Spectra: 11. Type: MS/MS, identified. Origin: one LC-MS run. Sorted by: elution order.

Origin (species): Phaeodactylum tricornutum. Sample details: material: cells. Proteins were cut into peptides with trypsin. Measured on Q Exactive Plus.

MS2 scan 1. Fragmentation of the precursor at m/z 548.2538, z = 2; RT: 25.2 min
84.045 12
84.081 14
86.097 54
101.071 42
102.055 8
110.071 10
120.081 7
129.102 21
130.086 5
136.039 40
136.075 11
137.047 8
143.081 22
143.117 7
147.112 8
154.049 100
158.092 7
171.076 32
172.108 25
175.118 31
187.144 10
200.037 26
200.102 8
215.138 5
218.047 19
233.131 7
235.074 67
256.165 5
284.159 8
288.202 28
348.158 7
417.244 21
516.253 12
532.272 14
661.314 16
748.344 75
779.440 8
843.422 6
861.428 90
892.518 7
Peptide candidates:
* SM(ox)LSEDELR (99%)
Mods: oxidation on M2 | Calculated monoisotopic mass: 1094.4914 Da | Precursor mass error: +1.5 ppm | Precursor neutral mass: 1094.493 Da
Fragment assignments:
m/z 861.428: y7
m/z 748.344: y6
m/z 235.074: b2
m/z 86.097: Imm-L/I
m/z 171.076: b2-CH4SO
m/z 175.118: y1
m/z 288.202: y2
m/z 417.244: y3
m/z 661.314: y5
m/z 532.272: y4
m/z 84.045: Imm-E-H2O
m/z 516.253: p-CH4SO 2+
m/z 284.159: b3-CH4SO
m/z 102.055: Imm-E
m/z 348.158: b3
m/z 158.092: y1-NH3
m/z 843.422: y7-H2O

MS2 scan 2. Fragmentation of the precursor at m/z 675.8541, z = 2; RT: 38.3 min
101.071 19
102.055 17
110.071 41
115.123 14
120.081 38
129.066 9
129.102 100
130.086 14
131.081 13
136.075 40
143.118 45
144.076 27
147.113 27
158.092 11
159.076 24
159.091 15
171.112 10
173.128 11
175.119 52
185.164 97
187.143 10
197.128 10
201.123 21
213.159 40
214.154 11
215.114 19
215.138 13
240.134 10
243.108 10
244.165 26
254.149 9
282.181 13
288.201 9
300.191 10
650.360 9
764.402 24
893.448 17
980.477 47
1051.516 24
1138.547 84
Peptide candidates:
* VLSASENNTFLR (99%)
Mods: none | Calculated monoisotopic mass: 1349.6939 Da | Precursor mass error: -0.2 ppm | Protein's organism: Phaeodactylum tricornutum | Precursor neutral mass: 1349.694 Da
Fragment assignments:
m/z 185.164: a2
m/z 1138.547: y10
m/z 175.119: y1
m/z 980.477: y8
m/z 213.159: b2
m/z 120.081: Imm-F
m/z 764.402: y6
m/z 1051.516: y9
m/z 159.076: int. SA
m/z 201.123: int. LS
m/z 102.055: Imm-E
m/z 893.448: y7
m/z 282.181: b3-H2O
m/z 131.081: int. SA-CO
m/z 158.092: y1-NH3
m/z 173.128: int. LS-CO
m/z 300.191: b3
m/z 288.201: y2
m/z 650.360: y5

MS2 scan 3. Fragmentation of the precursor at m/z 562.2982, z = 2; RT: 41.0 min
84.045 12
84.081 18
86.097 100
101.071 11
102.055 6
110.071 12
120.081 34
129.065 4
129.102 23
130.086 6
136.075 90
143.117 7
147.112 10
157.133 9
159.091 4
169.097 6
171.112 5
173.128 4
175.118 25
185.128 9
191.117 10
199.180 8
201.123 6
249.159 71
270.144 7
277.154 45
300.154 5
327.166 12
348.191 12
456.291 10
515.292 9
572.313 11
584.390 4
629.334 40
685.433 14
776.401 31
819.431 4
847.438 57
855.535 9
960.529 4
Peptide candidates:
* YLAFGGPGSVR (99%)
Mods: none | Calculated monoisotopic mass: 1122.5822 Da | Precursor mass error: -0.3 ppm | Protein's organism: Phaeodactylum tricornutum | Precursor neutral mass: 1122.582 Da
Fragment assignments:
m/z 86.097: Imm-L/I
m/z 136.075: Imm-Y
m/z 249.159: a2
m/z 847.438: y9
m/z 277.154: b2
m/z 629.334: y7
m/z 120.081: Imm-F
m/z 776.401: y8
m/z 175.118: y1
m/z 348.191: b3
m/z 572.313: y6
m/z 157.133: int. LA-CO
m/z 185.128: int. LA
m/z 515.292: y5
m/z 960.529: y10

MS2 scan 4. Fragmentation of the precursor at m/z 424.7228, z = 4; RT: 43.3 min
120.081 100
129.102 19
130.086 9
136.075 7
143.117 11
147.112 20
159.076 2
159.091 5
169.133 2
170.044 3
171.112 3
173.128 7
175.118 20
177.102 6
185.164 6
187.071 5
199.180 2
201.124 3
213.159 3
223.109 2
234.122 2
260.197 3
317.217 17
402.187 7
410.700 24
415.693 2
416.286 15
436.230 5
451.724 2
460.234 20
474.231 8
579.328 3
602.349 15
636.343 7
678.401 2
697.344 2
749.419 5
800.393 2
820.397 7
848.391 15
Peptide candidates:
* KERDDGFVFGEVGLK (99%)
Mods: none | Calculated monoisotopic mass: 1694.8628 Da | Precursor mass error: -0.4 ppm | Protein's organism: Phaeodactylum tricornutum | Precursor neutral mass: 1694.862 Da
Fragment assignments:
m/z 120.081: Imm-F
m/z 147.112: y1
m/z 129.102: y1-H2O
m/z 317.217: y3
m/z 602.349: y6
m/z 848.391: b7
m/z 416.286: y4
m/z 143.117: int. GL-CO
m/z 130.086: y1-NH3
m/z 474.231: b8 2+
m/z 820.397: a7
m/z 749.419: y7
m/z 187.071: int. GE
m/z 171.112: int. GL
m/z 260.197: y2
m/z 159.076: int. GE-CO
m/z 415.693: b7-H2O 2+

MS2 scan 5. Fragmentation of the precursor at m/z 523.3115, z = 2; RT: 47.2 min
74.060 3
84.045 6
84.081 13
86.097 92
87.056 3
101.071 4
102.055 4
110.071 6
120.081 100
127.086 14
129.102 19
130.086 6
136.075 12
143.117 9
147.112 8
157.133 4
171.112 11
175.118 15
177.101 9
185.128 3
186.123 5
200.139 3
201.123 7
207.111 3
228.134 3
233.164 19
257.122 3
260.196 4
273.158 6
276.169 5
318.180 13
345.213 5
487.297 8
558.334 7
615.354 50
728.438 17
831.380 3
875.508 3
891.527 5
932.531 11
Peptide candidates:
* IGFIGAGAIAR (99%)
Mods: none | Calculated monoisotopic mass: 1044.6080 Da | Precursor mass error: +0.4 ppm | Protein's organism: Phaeodactylum tricornutum | Precursor neutral mass: 1044.608 Da
Fragment assignments:
m/z 120.081: Imm-F
m/z 86.097: Imm-L/I
m/z 615.354: y7
m/z 728.438: y8
m/z 175.118: y1
m/z 318.180: b3
m/z 171.112: b2
m/z 932.531: y10
m/z 143.117: a2
m/z 487.297: y5
m/z 558.334: y6
m/z 157.133: int. AI-CO
m/z 875.508: y9
m/z 185.128: int. AI
m/z 257.122: int. GAGA

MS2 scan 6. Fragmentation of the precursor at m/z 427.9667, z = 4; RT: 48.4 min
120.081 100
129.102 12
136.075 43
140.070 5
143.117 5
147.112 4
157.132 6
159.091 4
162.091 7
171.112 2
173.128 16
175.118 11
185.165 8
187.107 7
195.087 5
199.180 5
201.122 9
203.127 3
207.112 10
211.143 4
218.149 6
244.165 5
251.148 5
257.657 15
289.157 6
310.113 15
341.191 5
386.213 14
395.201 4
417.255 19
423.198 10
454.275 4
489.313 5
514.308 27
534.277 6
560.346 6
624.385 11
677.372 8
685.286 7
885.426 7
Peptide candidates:
* FSLDGHLFDYPGGRK (90%)
Mods: none | Calculated monoisotopic mass: 1707.8369 Da | Precursor mass error: +0.5 ppm | Protein's organism: Phaeodactylum tricornutum | Precursor neutral mass: 1707.838 Da
Fragment assignments:
m/z 120.081: Imm-F
m/z 136.075: Imm-Y
m/z 514.308: y5
m/z 417.255: y4
m/z 173.128: int. SL-CO
m/z 310.113: int. DGH
m/z 257.657: y5 2+
m/z 129.102: y1-H2O
m/z 207.112: a2
m/z 423.198: int. LDGH
m/z 201.122: int. SL
m/z 677.372: y6
m/z 195.087: int. GH
m/z 251.148: int. HL
m/z 147.112: y1

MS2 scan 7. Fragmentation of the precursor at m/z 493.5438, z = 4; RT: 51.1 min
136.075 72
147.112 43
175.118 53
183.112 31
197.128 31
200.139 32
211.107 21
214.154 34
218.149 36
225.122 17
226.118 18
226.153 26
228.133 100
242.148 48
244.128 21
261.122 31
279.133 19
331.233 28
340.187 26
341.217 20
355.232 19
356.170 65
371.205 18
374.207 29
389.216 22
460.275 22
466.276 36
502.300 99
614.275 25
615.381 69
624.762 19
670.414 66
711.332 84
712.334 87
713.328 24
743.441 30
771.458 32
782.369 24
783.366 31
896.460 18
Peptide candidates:
* KPYLLQLTDKTPLEIAK (99%)
Mods: none | Calculated monoisotopic mass: 1970.1452 Da | Precursor mass error: +0.4 ppm | Protein's organism: Phaeodactylum tricornutum | Precursor neutral mass: 1970.146 Da
Fragment assignments:
m/z 502.300: b4
m/z 136.075: Imm-Y
m/z 615.381: b5
m/z 670.414: y6
m/z 147.112: y1
m/z 218.149: y2
m/z 771.458: y7
m/z 200.139: y2-H2O
m/z 743.441: b6
m/z 374.207: int. PYL
m/z 331.233: y3
m/z 340.187: int. PLE
m/z 226.153: b2
m/z 460.275: y4
m/z 389.216: b3
m/z 355.232: int. LLQ
m/z 371.205: b3-H2O

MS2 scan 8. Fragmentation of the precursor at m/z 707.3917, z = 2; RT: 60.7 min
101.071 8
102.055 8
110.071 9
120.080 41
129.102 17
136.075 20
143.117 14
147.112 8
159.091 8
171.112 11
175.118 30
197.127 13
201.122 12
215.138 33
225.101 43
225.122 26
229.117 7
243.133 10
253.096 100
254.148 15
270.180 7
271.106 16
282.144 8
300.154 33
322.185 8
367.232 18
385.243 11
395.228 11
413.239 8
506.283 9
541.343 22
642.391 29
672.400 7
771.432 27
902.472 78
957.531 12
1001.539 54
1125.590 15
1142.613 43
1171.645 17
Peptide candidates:
* ELGLVMETPVGIR (99%)
Mods: none | Calculated monoisotopic mass: 1412.7697 Da | Precursor mass error: -0.6 ppm | Protein's organism: Phaeodactylum tricornutum | Precursor neutral mass: 1412.769 Da
Fragment assignments:
m/z 902.472: y8
m/z 1001.539: y9
m/z 300.154: b3
m/z 215.138: a2
m/z 175.118: y1
m/z 642.391: y6
m/z 771.432: y7
m/z 225.122: b2-H2O
m/z 541.343: y5
m/z 367.232: int. PVGI
m/z 1171.645: y11
m/z 254.148: int. PVG
m/z 143.117: int. LG-CO
m/z 197.127: int. PV
m/z 395.228: b4-H2O
m/z 171.112: int. LG
m/z 385.243: a4
m/z 243.133: b2
m/z 282.144: b3-H2O
m/z 102.055: a1
m/z 413.239: b4
m/z 270.180: int. GLV

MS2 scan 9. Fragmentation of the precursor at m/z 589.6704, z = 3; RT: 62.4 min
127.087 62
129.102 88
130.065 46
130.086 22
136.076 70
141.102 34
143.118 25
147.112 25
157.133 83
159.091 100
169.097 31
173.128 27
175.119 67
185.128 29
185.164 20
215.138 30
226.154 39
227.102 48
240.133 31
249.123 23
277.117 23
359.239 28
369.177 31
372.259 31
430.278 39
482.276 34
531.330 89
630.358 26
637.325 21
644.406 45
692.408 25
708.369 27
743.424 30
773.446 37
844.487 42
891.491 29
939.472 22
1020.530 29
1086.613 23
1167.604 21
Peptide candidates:
* ALPAAEKELAEITALAR (99%)
Mods: none | Calculated monoisotopic mass: 1765.9938 Da | Precursor mass error: -2.5 ppm | Protein's organism: Phaeodactylum tricornutum | Precursor neutral mass: 1765.989 Da
Fragment assignments:
m/z 531.330: y5
m/z 157.133: a2
m/z 175.119: y1
m/z 644.406: y6
m/z 844.487: y8
m/z 430.278: y4
m/z 773.446: y7
m/z 369.177: int. PAAE
m/z 240.133: int. PAA
m/z 743.424: y14 2+
m/z 185.128: b2
m/z 359.239: y3
m/z 1086.613: y10

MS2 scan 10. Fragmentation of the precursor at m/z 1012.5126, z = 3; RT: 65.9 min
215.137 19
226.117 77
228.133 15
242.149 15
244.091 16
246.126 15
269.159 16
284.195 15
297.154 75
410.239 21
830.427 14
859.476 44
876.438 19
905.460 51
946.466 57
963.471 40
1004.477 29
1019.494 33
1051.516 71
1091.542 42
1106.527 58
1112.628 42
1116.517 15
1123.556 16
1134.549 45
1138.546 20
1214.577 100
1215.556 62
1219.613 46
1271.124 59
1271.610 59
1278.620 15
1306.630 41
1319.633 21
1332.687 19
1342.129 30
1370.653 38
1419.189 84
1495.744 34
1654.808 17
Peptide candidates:
* VVPGAALC(cam)SQQDRPFTGLSPFGNNFLSR (90%)
Mods: carbamidomethylation on C8 | Calculated monoisotopic mass: 3034.5083 Da | Precursor mass error: +2.5 ppm | Protein's organism: Phaeodactylum tricornutum | Precursor neutral mass: 3034.516 Da
Fragment assignments:
m/z 1214.577: y21 2+
m/z 1419.189: y26 2+
m/z 226.117: int. PGA
m/z 297.154: int. PGAA
m/z 1051.516: y9
m/z 1271.124: y22 2+
m/z 1106.527: b21-NH3 2+
m/z 905.460: y16 2+
m/z 1134.549: y20 2+
m/z 1306.630: y23 2+
m/z 1370.653: y25 2+
m/z 1342.129: y24 2+
m/z 410.239: int. PGAAL
m/z 1138.546: y10

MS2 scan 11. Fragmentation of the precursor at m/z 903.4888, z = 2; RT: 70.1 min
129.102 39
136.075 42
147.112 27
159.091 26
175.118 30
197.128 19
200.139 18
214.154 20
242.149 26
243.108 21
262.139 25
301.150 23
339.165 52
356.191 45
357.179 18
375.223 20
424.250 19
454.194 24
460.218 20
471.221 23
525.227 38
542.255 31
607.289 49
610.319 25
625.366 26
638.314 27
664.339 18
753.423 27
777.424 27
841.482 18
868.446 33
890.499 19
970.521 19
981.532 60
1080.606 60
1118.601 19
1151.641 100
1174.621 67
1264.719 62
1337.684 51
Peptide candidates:
* ADLGNALAVLDQHLLDK (99%)
Mods: none | Calculated monoisotopic mass: 1804.9683 Da | Precursor mass error: -2.9 ppm | Protein's organism: Phaeodactylum tricornutum | Precursor neutral mass: 1804.963 Da
Fragment assignments:
m/z 1151.641: y10
m/z 1264.719: y11
m/z 1080.606: y9
m/z 981.532: y8
m/z 339.165: b4-H2O
m/z 356.191: int. LGNA
m/z 129.102: y1-H2O
m/z 525.227: b6-NH3
m/z 868.446: y7
m/z 542.255: b6
m/z 753.423: y6
m/z 638.314: b7-NH3
m/z 147.112: y1
m/z 625.366: y5
m/z 262.139: y2
m/z 454.194: b5-NH3
m/z 471.221: b5
m/z 243.108: int. GNA
m/z 375.223: y3
m/z 357.179: b4